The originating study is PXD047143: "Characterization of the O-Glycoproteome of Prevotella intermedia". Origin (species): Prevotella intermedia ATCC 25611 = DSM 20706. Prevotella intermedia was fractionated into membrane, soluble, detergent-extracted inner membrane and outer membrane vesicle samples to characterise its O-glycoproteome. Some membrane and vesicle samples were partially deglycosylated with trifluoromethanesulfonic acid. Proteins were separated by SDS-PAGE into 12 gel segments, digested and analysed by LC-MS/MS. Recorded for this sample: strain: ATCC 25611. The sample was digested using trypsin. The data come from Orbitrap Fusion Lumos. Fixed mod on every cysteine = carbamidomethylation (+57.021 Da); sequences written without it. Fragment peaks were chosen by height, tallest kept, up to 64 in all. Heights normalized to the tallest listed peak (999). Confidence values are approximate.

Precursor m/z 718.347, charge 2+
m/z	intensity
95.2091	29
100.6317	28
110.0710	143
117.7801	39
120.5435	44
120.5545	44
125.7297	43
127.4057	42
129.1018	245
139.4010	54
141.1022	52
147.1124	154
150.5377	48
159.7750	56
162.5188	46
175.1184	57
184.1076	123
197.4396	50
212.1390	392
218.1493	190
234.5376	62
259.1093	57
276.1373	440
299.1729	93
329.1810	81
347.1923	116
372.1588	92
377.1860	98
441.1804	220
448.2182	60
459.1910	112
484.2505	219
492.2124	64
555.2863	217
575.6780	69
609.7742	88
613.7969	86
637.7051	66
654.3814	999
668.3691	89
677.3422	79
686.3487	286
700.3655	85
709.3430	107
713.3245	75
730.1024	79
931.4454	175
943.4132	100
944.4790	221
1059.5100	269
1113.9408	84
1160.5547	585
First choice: M[Oxidation]KTDFEIAHEAK (99%)
Mods: oxidation on M1
Elemental formula: C62H98N16O21S
Explained intensity: 55%
Cleavages seen: 9 of 11
Source protein: Formate--tetrahydrofolate ligase (fhs, A0A2D3NBK1)
Fragment assignments:
110.07 Imm-H
129.10 y_1-H2O
147.11 y_1
212.14 b_2-CH4SO
218.15 y_2
259.11 b_2-NH3
276.14 b_2
329.18 y_3-H2O
347.19 y_3
377.19 b_3
484.25 y_4
492.21 b_4
555.29 y_5
609.77 b_10++
668.37 y_6
686.35 precursor-CH4SO++
709.34 precursor-H2O++
944.48 y_8
1059.51 y_9
1160.55 y_10